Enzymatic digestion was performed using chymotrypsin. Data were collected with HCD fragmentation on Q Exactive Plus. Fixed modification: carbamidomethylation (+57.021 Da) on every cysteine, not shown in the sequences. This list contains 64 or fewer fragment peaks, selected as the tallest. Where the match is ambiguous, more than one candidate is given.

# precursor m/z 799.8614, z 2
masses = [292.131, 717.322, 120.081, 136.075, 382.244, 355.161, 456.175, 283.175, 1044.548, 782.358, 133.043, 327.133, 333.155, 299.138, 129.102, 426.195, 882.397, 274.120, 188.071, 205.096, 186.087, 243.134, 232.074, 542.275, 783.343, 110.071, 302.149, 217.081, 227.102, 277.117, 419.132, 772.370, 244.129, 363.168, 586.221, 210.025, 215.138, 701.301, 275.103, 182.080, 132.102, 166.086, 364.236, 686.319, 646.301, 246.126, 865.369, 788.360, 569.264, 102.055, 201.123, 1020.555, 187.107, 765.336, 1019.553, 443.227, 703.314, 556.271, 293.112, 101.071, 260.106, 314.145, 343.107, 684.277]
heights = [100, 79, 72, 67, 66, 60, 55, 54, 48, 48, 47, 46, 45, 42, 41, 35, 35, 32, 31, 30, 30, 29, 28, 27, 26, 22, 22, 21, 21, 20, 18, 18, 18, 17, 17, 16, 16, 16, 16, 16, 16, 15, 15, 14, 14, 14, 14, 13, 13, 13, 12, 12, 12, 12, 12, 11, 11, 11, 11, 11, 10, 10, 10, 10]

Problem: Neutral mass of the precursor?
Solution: With 1.00728 as the proton mass, (m/z − 1.00728) × 2 = 1597.708 Da.

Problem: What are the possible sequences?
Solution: YYEIQNAPEQACL (near certain)

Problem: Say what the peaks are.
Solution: 101.071 Imm-Q, 102.055 Imm-E, 132.102 y1, 133.043 Imm-C(cam), 136.075 Imm-Y, 274.120 y2-H2O, 292.131 y2, 299.138 a2, 314.145 internal-QNA, 327.133 b2, 355.161 internal-PEQ, 363.168 y3, 426.195 internal-APEQ, 456.175 b3, 569.264 b4, 717.322 y6, 788.360 y7, 865.369 b7-NH3, 882.397 b7

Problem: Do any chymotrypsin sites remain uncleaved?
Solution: Missed sites: 2, after Y1 and Y2.

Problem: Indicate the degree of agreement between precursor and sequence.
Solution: The theoretical value, m/z 799.8614, yields a relative error of 0.0 ppm.

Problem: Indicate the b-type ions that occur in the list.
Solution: b2, b3, b4 and b7.